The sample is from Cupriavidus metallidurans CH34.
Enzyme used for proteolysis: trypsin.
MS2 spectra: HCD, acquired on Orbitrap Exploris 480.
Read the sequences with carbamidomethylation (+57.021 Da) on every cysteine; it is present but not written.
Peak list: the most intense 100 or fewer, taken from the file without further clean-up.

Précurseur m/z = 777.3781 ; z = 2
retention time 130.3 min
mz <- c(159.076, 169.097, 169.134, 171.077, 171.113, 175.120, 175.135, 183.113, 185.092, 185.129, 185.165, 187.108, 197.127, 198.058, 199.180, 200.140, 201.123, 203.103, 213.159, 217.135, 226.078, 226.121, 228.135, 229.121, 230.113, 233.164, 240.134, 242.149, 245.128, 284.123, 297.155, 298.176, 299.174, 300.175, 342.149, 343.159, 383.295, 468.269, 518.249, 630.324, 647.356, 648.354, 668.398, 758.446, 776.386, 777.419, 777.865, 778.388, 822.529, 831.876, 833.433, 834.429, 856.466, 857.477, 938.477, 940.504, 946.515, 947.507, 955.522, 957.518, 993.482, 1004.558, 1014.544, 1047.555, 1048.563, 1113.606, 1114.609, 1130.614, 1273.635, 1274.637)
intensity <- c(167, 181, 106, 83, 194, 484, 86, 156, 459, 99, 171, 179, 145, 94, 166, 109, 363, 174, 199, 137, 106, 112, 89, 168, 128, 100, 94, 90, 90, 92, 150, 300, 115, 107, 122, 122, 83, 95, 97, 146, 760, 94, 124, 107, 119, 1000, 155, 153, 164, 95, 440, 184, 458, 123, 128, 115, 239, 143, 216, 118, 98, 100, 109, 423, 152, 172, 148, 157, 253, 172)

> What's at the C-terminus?
It is arginine (R).

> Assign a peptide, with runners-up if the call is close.
EVMM[Oxidation]TLWPFVER, firm

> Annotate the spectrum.
  175.120 y1 +R
  647.356 y5
  833.433 y6 +W
  946.515 y7 +L
  1047.555 y8 +T
  229.121 b2 +EV
  630.324 y5-NH3
  342.149 b3-H2O
  201.123 a2
  648.354 y5 13C
  834.429 y6 13C
  1048.563 y8 13C